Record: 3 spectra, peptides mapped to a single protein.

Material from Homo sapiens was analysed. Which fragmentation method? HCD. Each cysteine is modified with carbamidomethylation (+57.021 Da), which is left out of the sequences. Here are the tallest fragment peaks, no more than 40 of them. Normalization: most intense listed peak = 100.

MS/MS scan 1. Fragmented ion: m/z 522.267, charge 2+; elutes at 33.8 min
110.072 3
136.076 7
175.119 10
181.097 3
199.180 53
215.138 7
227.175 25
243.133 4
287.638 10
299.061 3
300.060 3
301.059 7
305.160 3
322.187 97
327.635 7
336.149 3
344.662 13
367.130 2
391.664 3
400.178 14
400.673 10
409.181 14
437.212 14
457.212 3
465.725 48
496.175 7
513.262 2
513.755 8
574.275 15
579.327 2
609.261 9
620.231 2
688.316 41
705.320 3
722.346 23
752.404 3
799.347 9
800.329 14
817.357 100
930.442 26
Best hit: ILENHDFR
Probability correct: 99%
Fragment assignments: y(1) +R 175.12, y(2) +F 322.19, y(3) +D 437.21, y(4) +H 574.28, y(4)²⁺ 287.64, y(5) +N 688.32, y(5)²⁺ 344.66, y(6) +E 817.36, y(6)²⁺ 409.18, y(7) +L 930.44, y(7)²⁺ 465.73, b(2) +IL 227.18, b(6) 722.35, y(2)-NH3 305.16, y(5)-NH3²⁺ 336.15, y(6)-H2O 799.35, y(6)-NH3 800.33, y(6)-H2O²⁺ 400.18, y(6)-NH3²⁺ 400.67, y(7)-NH3²⁺ 457.21, b(6)-NH3 705.32, a(2) 199.18, p-H2O²⁺ 513.26, p-NH3²⁺ 513.76, int(LE-CO) 215.14, int(LE) 243.13, int(ENHD) 496.18, imm. H 110.07

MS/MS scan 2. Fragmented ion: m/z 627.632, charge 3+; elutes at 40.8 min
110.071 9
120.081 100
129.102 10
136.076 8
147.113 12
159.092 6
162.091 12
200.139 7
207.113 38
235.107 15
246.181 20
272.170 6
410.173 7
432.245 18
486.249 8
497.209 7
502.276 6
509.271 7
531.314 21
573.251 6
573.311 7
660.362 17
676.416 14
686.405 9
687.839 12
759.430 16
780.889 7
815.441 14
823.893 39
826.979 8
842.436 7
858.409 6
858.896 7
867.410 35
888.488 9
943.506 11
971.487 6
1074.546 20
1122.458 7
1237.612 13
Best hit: FSSGQHYWEVEVGEVK
Probability correct: 99%
Fragment assignments: y(1) +K 147.11, y(2) +V 246.18, y(4) +GE 432.25, y(5) +V 531.31, y(6) +E 660.36, y(7) +V 759.43, y(9) +WE 1074.55, y(10) +Y 1237.61, y(11)²⁺ +H 687.84, y(14)²⁺ +SGQ 823.89, y(15)²⁺ +S 867.41, b(2) +FS 235.11, b(8)²⁺ 497.21, b(9) +E 1122.46, y(1)-H2O 129.10, y(15)-H2O²⁺ 858.41, a(2) 207.11, imm. H 110.07, imm. F 120.08, imm. Y 136.08, imm. W 159.09

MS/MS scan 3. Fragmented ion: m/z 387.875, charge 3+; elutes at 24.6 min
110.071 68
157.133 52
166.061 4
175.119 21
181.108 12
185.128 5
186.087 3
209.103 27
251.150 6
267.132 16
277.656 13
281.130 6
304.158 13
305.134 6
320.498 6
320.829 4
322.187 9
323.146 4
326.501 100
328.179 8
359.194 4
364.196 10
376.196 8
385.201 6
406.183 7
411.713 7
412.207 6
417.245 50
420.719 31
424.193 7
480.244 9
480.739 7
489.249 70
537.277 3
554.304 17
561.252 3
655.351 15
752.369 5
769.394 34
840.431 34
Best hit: AIHANTHLER
Probability correct: 99%
Fragment assignments: y(1) +R 175.12, y(2) +E 304.16, y(3) +L 417.25, y(4) +H 554.30, y(4)²⁺ 277.66, y(5) +T 655.35, y(5)²⁺ 328.18, y(6) +N 769.39, y(6)²⁺ 385.20, y(7) +A 840.43, y(7)²⁺ 420.72, y(8)²⁺ +H 489.25, y(8)³⁺ 326.50, y(9)³⁺ +I 364.20, b(2) +AI 185.13, b(3) +H 322.19, y(4)-NH3 537.28, y(6)-NH3 752.37, y(6)-H2O²⁺ 376.20, y(7)-H2O²⁺ 411.71, y(7)-NH3²⁺ 412.21, y(8)-H2O²⁺ 480.24, y(8)-NH3²⁺ 480.74, a(2) 157.13, int(HA-CO) 181.11, int(AN) 186.09, int(HA) 209.10, int(IH) 251.15, int(HAN) 323.15, int(HANT) 424.19, imm. H 110.07

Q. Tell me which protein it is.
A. Ret finger protein-like 4B (RFPL4B, Q6ZWI9).

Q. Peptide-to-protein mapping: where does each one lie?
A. ILENHDFR (39-46), FSSGQHYWEVEVGEVK (141-156), AIHANTHLER (188-197).

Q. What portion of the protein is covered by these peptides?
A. 34 of 263 residues (13%).